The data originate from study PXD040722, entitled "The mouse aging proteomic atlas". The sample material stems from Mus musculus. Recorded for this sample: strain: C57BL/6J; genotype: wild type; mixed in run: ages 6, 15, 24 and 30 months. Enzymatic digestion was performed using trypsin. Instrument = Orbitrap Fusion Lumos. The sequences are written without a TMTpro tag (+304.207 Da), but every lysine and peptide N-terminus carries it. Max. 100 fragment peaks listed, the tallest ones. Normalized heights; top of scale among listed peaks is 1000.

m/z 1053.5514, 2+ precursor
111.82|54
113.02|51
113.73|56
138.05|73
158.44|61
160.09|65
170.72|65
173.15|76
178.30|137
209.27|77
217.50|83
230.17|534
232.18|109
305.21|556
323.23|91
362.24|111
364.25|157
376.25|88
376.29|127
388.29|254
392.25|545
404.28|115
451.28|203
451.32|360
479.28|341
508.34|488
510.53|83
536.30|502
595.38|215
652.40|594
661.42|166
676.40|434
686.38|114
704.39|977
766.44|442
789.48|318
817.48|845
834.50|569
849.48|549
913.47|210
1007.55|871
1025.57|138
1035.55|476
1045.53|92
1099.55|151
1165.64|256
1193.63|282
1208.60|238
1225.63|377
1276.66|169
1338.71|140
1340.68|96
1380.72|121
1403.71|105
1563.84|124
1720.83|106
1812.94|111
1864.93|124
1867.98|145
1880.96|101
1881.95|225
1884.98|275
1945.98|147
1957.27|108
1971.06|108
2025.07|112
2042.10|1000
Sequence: SSGPALW(+3.99)WM(+15.99)NGSGK
How sure: fairly high, 90%
Could also be: n/a
Chemical formula: C81[13C]14H146N20[15N]4O27S
Error: +1.0 ppm
Share of listed intensity explained: 62%
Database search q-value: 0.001
Source protein: Acyl-coenzyme A synthetase ACSM2, mitochondrial (Acsm2, Q8K0L3)
Position in protein: 64-77
Taxon: Mus musculus
Fragment assignments: 704.39 (b5) | 1007.55 (b7) | 817.48 (b6) | 652.40 (y4) | 305.21 (whole tag) | 849.48 (y6-CH4SO) | 392.25 (b1) | 536.30 (b3) | 508.34 (y2) | 1035.55 (y7-CH4SO) | 766.44 (y5) | 676.40 (a5) | 1225.63 (y8-CH4SO) | 451.32 (y1) | 479.28 (b2) | 789.48 (a6) | 1193.63 (b8) | 1165.64 (a8) | 595.38 (y3) | 913.47 (y6) | 451.28 (a2) | 1276.66 (b9-CH4SO) | 364.25 (a1) | 1099.55 (y7) | 1338.71 (y9-CH4SO) | 686.38 (b5-H2O) | 1340.68 (b9)